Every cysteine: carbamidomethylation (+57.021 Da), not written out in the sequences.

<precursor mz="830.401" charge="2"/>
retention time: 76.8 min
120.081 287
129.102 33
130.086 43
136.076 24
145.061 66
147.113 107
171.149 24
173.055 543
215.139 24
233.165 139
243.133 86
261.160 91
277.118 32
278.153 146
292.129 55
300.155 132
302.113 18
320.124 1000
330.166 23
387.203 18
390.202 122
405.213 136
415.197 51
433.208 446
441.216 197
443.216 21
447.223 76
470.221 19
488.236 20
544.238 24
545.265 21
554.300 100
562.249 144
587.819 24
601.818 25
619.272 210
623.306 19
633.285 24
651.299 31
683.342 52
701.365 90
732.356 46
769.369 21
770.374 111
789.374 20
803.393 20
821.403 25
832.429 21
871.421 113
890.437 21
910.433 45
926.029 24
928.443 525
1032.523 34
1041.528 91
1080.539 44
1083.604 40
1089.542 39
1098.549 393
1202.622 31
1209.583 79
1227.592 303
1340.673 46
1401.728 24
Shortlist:
  [+43.0058]-EFIEGLGTSELYMK | fairly confident, 90%
Modifications: carbamylation on the N-terminus | Elemental formula: C74H114N16O25S | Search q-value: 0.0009 | Protein: Phycobiliprotein ApcE (apcE, Q55544) | Residues: 776-789 | Species: Synechocystis sp. | Precursor neutral mass: 1658.787 Da | Residues whose order the peaks leave open: none
Annotated peaks: imm. F (120.081), y1-H2O (129.102), y1-NH3 (130.086), imm. Y (136.076), a1 (145.061), y1 (147.113), b1 (173.055), int(IE-CO) (215.139), int(FI-CO) (233.165), int(IE) (243.133), int(FI) (261.160), y2 (278.153), a2 (292.129), int(IEG) (300.155), b2-H2O (302.113), b2 (320.124), int(SEL) (330.166), int(FIE) (390.202), a3 (405.213), b3-H2O (415.197), b3 (433.208), y3 (441.216), int(FIEG) (447.223), b4-H2O (544.238), y4 (554.300), b4 (562.249), b5 (619.272), y5 (683.342), b6 (732.356), y6 (770.374), b7 (789.374), y7 (871.421), y8-H2O (910.433), y8 (928.443), y9 (1041.528), y10-H2O (1080.539), y10 (1098.549), y11-H2O (1209.583), y11 (1227.592), y12 (1340.673)

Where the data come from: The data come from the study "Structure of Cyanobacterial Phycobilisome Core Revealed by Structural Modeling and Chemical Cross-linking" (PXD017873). The sample was taken from Synechocystis sp. PCC 6803 substr. GT-S. Experimental condition: treatment: BS3 chemical cross-linking. Digestion was done with trypsin. Source instrument: Q Exactive HF.